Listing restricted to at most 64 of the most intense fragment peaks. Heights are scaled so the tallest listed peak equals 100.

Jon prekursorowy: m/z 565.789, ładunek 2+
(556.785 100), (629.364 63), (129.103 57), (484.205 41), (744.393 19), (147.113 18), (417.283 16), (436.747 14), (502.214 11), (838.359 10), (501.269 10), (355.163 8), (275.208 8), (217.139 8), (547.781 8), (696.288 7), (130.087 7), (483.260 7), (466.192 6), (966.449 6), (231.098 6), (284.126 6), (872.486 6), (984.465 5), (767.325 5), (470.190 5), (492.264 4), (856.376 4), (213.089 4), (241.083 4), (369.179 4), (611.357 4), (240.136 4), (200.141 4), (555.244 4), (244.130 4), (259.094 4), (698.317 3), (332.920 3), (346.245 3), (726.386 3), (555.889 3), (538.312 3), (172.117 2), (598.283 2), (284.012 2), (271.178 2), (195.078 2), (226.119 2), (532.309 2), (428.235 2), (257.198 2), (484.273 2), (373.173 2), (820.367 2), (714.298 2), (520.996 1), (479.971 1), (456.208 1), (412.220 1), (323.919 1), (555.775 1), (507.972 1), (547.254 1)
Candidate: EEKDPDAAKK
Confidence: 99%
Calculated mass: 1129.5615 Da | Backbone bonds with an ion: 9 of 9 | From protein: Complexin-1 (CPLX1, O14810) | Residues: 24-33 | Organism: Homo sapiens | Residues whose order the peaks leave open: none
Peak labels:
- parent-18^2+, 556.785
- y6, 629.364
- y1-18, 129.103
- b4-18, 484.205
- y7, 744.393
- y1, 147.113
- y4, 417.283
- y8^2+, 436.747
- b4, 502.214
- b8-18, 838.359
- y9^2+, 501.269
- internal-PDAA, 355.163
- y2, 275.208
- b6-18, 696.288
- y1-17, 130.087
- internal-PDAAK, 483.260
- b9-18, 966.449
- a2, 231.098
- internal-PDA, 284.126
- y8, 872.486
- b9, 984.465
- b7-18, 767.325
- y9-18^2+, 492.264
- b8, 856.376
- internal-DP, 213.089
- b2-18, 241.083
- b3-18, 369.179
- y6-18, 611.357
- internal-AK, 200.141
- internal-KD, 244.130
- b2, 259.094
- y3, 346.245
- y7-18, 726.386
- internal-AAK, 271.178
- y5, 532.309
- y8-17^2+, 428.235
- y2-18, 257.198
- internal-EKD, 373.173
- b6, 714.298
- internal-KDPD, 456.208

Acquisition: The origin of the sample is Homo sapiens. Fragmentation mode: HCD.